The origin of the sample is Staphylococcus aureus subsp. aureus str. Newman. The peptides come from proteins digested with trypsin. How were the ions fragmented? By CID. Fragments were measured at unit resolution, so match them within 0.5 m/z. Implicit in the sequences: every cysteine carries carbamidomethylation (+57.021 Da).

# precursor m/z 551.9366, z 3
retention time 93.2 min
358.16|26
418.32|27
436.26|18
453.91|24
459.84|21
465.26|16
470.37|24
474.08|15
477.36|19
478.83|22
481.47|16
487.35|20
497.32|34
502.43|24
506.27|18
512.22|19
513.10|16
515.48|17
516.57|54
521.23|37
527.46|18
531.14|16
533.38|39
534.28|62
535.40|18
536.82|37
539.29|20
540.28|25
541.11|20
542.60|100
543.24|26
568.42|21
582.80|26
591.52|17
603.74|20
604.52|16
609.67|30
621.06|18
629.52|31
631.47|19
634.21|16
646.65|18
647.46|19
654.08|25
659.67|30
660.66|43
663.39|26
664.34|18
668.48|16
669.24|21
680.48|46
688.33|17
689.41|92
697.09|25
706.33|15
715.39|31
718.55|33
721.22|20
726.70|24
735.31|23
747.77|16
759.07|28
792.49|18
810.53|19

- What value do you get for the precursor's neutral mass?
  Multiplying (m/z − 1.00728) by 3 gives a neutral mass of 1652.788 Da.

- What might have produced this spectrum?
  YIPYCIEPSLGADR
Chance of being right: 95%

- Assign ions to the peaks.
  418.32 = y4, 531.14 = y5, 715.39 = y7, 358.16 = y7++, 689.41 = y12++, 697.09 = b5, 647.46 = b11++, 470.37 = b7++ or y9-H2O++

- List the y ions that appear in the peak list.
  y4, y5, y7 and y12.

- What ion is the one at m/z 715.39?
  The ion at m/z 715.39 is y7, corresponding to the last 7 residues (PSLGADR), charge 1+.